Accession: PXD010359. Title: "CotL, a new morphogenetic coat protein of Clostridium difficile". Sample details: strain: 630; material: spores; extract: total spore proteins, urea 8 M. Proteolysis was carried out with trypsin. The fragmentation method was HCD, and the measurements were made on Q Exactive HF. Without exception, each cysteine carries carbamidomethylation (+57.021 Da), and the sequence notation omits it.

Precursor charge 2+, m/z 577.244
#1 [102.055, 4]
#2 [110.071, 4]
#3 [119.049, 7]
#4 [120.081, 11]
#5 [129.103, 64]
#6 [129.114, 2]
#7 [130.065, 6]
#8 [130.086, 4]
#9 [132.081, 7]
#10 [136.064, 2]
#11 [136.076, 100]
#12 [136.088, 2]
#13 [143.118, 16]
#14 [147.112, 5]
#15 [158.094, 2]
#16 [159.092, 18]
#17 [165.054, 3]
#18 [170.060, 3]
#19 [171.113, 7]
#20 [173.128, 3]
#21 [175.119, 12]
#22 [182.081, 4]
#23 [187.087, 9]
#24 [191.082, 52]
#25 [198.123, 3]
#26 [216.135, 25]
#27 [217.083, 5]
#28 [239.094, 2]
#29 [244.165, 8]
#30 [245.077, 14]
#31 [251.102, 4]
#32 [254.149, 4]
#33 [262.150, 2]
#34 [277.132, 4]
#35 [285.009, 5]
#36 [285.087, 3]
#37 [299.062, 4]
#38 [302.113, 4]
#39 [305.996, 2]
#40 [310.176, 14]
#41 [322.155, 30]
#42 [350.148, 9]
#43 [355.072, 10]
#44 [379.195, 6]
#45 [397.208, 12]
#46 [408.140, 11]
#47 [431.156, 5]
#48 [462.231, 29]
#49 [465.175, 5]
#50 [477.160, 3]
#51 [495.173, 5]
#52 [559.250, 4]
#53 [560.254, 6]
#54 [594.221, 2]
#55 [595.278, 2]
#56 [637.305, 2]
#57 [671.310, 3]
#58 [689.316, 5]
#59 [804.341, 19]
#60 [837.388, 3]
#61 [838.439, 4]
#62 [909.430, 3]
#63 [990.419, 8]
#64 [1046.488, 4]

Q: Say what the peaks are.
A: 182.081 is y1 +Y | 310.176 is y2 +K | 397.208 is y3 +S | 689.316 is y5 +EY | 804.341 is y6 +D | 990.419 is y7 +W | 350.148 is b2 +YW | 465.175 is b3 +D | 594.221 is b4 +E | 379.195 is y3-H2O | 671.310 is y5-H2O | 322.155 is a2 | 408.140 is internal-DEY | 431.156 is internal-WDE | 495.173 is internal-DEYS | 102.055 is imm. E | 136.076 is imm. Y | 159.092 is imm. W

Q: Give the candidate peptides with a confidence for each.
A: YWDEYSKY
Confidence in the match: very high

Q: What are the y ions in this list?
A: y1, y2, y3, y5, y6 and y7.